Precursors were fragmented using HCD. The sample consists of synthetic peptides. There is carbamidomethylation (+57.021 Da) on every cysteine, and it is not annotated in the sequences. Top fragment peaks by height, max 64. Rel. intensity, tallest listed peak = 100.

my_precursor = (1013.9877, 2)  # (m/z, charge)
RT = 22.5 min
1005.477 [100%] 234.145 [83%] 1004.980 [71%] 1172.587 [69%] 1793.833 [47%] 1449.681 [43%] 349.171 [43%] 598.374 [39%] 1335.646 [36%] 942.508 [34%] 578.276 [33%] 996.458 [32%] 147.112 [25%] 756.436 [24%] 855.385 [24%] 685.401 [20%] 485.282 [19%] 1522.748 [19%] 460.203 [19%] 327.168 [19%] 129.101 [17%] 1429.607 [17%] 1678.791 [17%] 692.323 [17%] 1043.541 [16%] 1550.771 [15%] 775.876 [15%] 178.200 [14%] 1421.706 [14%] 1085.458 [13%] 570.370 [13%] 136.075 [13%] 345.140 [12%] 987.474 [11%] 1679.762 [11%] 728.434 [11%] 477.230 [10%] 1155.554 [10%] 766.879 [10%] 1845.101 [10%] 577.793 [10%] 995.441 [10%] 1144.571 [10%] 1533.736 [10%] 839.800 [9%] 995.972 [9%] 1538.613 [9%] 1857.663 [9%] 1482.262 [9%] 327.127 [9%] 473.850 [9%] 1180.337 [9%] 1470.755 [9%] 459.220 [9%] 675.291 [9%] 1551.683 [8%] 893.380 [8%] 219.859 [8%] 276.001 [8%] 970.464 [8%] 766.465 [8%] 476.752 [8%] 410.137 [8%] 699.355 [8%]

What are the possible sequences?
- RLSQISAGETEYNTQDSK [0.99]

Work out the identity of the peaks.
147.112: y1 +K, 234.145: y2 +S, 349.171: y3 +D, 477.230: y4 +Q, 578.276: y5 +T, 692.323: y6 +N, 855.385: y7 +Y, 1085.458: y9 +TE, 1429.607: y13, 485.282: b4, 598.374: b5 +I, 685.401: b6 +S, 756.436: b7 +A, 942.508: b9 +GE, 1043.541: b10 +T, 1172.587: b11 +E, 1335.646: b12 +Y, 1449.681: b13 +N, 1550.771: b14 +T, 775.876: b14^2, 1678.791: b15 +Q, 1793.833: b16 +D, 129.101: y1-H2O, 459.220: y4-H2O, 460.203: y4-NH3, 675.291: y6-NH3, 1155.554: b11-NH3, 577.793: b11-H2O^2, 1533.736: b14-NH3, 766.879: b14-H2O^2, 570.370: a5, 1421.706: a13, 1522.748: a14, 1004.980: parent-H2O^2, 1005.477: parent-NH3^2, 345.140: TQD internal, 136.075: Imm-Y